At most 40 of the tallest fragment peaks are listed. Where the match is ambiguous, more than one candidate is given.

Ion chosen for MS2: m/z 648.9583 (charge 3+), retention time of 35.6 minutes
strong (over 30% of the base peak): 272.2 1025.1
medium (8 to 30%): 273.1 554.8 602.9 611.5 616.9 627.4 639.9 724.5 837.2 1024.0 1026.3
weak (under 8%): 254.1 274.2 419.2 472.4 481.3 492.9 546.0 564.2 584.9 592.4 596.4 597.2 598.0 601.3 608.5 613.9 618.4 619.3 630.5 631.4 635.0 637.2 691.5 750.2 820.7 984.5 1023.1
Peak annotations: 272.2 -> y2-H2O, 724.5 -> y5, 611.5 -> b8 2+, 554.8 -> b7 2+, 837.2 -> y6, 984.5 -> y7, 481.3 -> b6 2+, 472.4 -> b2, 564.2 -> y4, 691.5 -> b9 2+, 492.9 -> y7 2+, 419.2 -> y6 2+, 601.3 -> b3
Suggested sequence: NK[TMT6plex]EC[Carbamidomethyl]EAFIC[Carbamidomethyl]NC[Carbamidomethyl]DR
Assignment confidence: 99%
Chemical formula: C75[13C]4H126N23[15N]O27S3 | Precursor mass error: +2.0 ppm | Bonds covered: 6 of 12 | Species: Homo sapiens

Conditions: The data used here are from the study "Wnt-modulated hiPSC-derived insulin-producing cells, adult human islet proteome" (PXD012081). The sample originates from Homo sapiens. Recorded for this sample: run type: fraction series; material: hiPSC-derived pancreatic endocrine cells and adult pancreatic islets (mixed in TMT pool); extract: basic pH reversed-phase peptide fraction. Cleaved with trypsin. Fragment spectra were generated by CID and measured on Orbitrap Fusion. Fragments were measured at unit resolution, so match them within 0.5 m/z.